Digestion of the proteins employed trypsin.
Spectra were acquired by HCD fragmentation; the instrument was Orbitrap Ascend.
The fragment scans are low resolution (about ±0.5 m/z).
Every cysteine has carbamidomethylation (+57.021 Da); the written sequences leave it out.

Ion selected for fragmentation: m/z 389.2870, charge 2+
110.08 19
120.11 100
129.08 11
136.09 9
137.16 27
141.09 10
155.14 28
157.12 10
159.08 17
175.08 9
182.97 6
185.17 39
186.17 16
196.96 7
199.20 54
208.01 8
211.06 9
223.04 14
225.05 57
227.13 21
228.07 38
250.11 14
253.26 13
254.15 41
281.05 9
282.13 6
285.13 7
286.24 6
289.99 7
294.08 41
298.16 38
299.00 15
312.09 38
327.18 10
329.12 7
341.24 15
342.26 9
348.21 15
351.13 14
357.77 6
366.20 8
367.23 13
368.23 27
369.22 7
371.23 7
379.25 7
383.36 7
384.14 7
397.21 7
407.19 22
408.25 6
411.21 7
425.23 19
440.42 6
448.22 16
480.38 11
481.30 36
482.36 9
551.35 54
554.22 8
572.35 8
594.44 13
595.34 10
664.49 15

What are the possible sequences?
{"LIALLVK[Label:13C(6)15N(2)]": 0.99}

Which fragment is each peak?
- 155.14: y1
- 199.20: a2
- 227.13: b2
- 254.15: y2
- 298.16: b3
- 367.23: y3
- 383.36: a4
- 411.21: b4
- 480.38: y4
- 551.35: y5
- 664.49: y6

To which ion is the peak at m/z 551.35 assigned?
The peak at m/z 551.35 is the ion y5, which here means the last 5 residues (ALLVK), charge 1+.

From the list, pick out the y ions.
y1, y2, y3, y4, y5 and y6.

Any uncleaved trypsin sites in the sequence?
No.